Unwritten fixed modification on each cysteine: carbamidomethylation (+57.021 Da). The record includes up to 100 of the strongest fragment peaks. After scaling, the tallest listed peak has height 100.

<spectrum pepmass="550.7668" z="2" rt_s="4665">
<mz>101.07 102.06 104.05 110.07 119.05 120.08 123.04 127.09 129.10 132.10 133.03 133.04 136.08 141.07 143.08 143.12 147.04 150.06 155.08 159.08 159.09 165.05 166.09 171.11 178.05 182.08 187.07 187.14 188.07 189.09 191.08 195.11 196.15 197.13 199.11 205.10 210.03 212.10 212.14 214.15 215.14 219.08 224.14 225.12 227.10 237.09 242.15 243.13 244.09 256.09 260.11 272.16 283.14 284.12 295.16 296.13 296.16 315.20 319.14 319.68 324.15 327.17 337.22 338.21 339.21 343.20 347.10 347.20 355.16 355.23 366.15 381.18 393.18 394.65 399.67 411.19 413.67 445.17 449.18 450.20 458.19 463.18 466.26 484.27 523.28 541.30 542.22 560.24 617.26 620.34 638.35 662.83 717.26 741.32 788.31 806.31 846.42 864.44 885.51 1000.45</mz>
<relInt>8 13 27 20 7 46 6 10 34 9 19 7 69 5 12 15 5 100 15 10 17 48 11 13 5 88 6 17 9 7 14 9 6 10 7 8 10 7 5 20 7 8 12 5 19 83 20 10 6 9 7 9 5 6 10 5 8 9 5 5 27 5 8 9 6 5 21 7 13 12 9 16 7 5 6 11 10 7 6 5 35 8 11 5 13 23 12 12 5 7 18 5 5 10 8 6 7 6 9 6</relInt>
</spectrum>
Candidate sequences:
* QLLEGPPESM | 99%
Modified residues: none
Chemical formula: C47H77N11O17S
Theoretical neutral mass: 1099.5220 Da
Explained intensity: 36%
Cleavages seen: 7 of 9
Species: Homo sapiens
Assignments:
150.06  y1
237.09  y2
324.15  PPE internal
104.05  imm. M
541.30  b5
214.15  a2
242.15  b2
638.35  b6
381.18  EGPP internal
523.28  b5-H2O
102.06  imm. E
355.23  b3
224.14  b2-H2O
542.22  y5-H2O
560.24  y5
466.26  b4-H2O
411.19  PPES internal
338.21  b3-NH3
337.22  b3-H2O
101.07  a1
219.08  y2-H2O
463.18  y4
620.34  b6-H2O
445.17  y4-H2O
864.44  b8
284.12  EGP internal
225.12  b2-NH3
484.27  b4
617.26  y6

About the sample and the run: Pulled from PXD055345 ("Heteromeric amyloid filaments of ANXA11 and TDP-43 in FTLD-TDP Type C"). This one is from Homo sapiens. Experimental condition: material: prefrontal cortex, sarkosyl-insoluble filament extract; clinical group: FTLD-TDP type C; extract: sarkosyl-insoluble, chymotrypsin digest; fraction: 1. The peptides result from digestion with chymotrypsin. Mass spectrometer: Q Exactive Plus. Fragmentation method: HCD.